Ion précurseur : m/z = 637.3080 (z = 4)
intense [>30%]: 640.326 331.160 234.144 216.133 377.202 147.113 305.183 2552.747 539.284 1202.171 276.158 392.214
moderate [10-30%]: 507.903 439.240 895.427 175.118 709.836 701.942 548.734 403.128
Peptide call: SKDPPGEKPAQNEGAQNSATFSASK
Probability correct: 90%
Molecular formula: C106H168N32O41
Calculated monoisotopic mass: 2545.2045 Da
Explained intensity: 57%
Cleavages seen: 8 of 24
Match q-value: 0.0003
Observed mass: 2545.203 Da
Order not shown by the fragments: S1-K2, P4-A19
Fragment annotation: y1 at 147.11, y2 at 234.14, y3 at 305.18, y4 at 392.21, y5 at 539.28, y6 at 640.33, b2 at 216.13, b3 at 331.16, b14-NH3++ at 709.84

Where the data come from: Sample from Homo sapiens. Digestion of the proteins employed trypsin. Instrument of acquisition: Q Exactive HF. Where isotope peaks gave a fragment's charge, it was converted to its singly charged m/z.